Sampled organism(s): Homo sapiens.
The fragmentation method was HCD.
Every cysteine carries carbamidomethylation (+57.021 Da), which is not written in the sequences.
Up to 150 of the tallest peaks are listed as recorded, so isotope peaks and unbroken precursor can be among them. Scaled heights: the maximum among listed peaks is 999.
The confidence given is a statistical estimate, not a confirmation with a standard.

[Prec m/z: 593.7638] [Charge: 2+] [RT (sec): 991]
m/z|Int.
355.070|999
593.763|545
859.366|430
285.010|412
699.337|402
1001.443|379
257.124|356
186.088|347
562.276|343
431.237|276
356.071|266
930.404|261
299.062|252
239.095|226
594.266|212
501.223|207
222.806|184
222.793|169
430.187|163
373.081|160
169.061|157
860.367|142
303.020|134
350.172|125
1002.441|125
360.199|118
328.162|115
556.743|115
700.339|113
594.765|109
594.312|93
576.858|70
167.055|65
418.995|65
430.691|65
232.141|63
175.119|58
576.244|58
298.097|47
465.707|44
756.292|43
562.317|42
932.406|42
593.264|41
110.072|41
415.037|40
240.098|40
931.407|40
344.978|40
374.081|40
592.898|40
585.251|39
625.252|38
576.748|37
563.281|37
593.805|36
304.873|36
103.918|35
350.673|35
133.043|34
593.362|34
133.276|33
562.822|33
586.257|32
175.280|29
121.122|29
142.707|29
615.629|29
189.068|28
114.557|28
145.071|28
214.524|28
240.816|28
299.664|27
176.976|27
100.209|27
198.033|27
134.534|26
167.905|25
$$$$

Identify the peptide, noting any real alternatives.
GQAACHMAQGR
Certainty: 0.99

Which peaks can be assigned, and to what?
110.072 = imm H, 133.043 = imm C(cam), 169.061 = b2-NH3, 175.119 = y1, 186.088 = b2, 232.141 = y2, 257.124 = b3, 298.097 = int(CH), 328.162 = b4, 350.172 = y6 2+, 350.673 = y6 2+ 13C, 360.199 = y3, 430.187 = y7 2+, 430.691 = y7 2+ 13C, 431.237 = y4, 465.707 = y8 2+, 501.223 = y9 2+, 556.743 = y10-NH3 2+, 562.276 = y5, 563.281 = y5 13C, 585.251 = precursor-NH3 2+, 593.763 = precursor 2+, 594.266 = precursor 2+ 13C, 594.765 = precursor 2+ 13C2, 625.252 = b6, 699.337 = y6, 700.339 = y6 13C, 756.292 = b7, 859.366 = y7, 860.367 = y7 13C, 930.404 = y8, 931.407 = y8 13C, 932.406 = y8 13C2, 1001.443 = y9, 1002.441 = y9 13C

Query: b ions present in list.
b2, b3, b4, b6 and b7.

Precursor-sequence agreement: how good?
Computed m/z 593.7638, giving -0.1 ppm error.

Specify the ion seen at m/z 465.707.
The peak at m/z 465.707 is the ion y8 2+, which here means the last 8 residues (ACHMAQGR), charge 2+.

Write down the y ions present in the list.
y1, y2, y3, y4, y5, y6, y7, y8 and y9.